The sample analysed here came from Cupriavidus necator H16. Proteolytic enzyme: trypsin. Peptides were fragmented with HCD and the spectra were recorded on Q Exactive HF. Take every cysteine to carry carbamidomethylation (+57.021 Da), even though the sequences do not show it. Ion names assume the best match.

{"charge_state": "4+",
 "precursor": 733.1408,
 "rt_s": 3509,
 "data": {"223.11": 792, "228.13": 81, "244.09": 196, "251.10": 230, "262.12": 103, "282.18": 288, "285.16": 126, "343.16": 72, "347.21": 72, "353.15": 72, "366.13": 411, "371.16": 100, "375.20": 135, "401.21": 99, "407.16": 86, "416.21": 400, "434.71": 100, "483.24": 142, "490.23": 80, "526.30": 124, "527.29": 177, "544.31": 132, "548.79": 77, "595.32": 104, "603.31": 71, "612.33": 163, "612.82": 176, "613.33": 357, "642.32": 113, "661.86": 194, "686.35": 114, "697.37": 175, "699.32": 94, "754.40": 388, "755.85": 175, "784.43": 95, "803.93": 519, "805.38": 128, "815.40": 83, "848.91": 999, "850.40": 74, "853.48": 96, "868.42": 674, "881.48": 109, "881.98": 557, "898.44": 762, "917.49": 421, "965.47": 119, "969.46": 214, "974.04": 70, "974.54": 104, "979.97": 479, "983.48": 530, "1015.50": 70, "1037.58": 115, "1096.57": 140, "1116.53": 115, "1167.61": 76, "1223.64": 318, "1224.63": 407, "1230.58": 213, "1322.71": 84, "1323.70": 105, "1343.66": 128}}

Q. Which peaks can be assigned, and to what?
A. 416.21 [y4], 544.31 [y5], 881.48 [y8], 1037.58 [y10], 1223.64 [y12], 612.33 [y12++], 1322.71 [y13], 661.86 [y13++], 697.37 [y14++], 754.40 [y15++], 803.93 [y16++], 881.98 [y18++], 917.49 [y19++], 974.04 [y20++], 282.18 [b3], 526.30 [b5], 613.33 [b6], 983.48 [b10], 1096.57 [b11], 1167.61 [b12], 1224.63 [b13], 1323.70 [b14], 603.31 [y12-H2O++], 595.32 [b6-H2O], 965.47 [b10-H2O], 228.13 [internal AGV], 244.09 [internal GEG], 285.16 [internal VNA], 343.16 [internal VGEG], 371.16 [internal PGSE], 612.82 [y12++ M+1], 974.54 [y20++ M+1]

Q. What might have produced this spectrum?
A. PALPFSPGSELAGVVNAVGEGVTHVKPGDK
ID confidence: 99%
Runners-up: none close

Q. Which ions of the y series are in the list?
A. y4, y5, y8, y10, y12, y13, y14, y15, y16, y18, y19 and y20.

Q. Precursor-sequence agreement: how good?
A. Referenced to the computed m/z of 733.1409, the error is -0.1 ppm.

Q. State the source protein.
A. NADPH:quinone oxidoreductase (H16_A2377, Q0K949), residues 55 to 84.

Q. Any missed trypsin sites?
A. Zero.